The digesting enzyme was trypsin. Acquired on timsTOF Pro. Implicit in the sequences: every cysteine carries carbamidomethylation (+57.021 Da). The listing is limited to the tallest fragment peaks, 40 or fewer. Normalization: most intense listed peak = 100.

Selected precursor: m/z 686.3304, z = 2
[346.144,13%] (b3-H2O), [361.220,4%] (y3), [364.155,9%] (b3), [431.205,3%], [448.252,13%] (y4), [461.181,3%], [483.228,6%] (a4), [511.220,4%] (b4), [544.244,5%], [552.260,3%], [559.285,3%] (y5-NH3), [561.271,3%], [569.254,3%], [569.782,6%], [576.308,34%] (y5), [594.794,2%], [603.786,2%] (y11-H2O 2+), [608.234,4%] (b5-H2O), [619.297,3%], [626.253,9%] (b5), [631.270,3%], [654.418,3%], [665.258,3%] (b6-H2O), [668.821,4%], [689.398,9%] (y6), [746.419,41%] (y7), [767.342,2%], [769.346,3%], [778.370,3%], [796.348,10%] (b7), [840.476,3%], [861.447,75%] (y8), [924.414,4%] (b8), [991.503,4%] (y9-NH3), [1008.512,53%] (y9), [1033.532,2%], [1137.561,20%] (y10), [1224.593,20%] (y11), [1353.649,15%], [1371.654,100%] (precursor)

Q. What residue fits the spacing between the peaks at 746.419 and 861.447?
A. That is a gap of 115.028, so it matches aspartate (D) (residue mass 115.027).

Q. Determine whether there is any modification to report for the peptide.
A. No, nothing to report.

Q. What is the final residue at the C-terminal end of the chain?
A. Arginine (R)

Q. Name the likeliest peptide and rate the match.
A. FSEFDGLQSSVR
Certainty: 0.99

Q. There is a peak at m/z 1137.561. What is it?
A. The peak at m/z 1137.561 is y10: the last 10 residues (EFDGLQSSVR), charge 1+.

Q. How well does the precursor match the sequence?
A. Referenced to the computed m/z of 686.3306, the error is -0.3 ppm.

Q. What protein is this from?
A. PX domain-containing protein (L914_16359, W2KHL9), residues 76 to 87.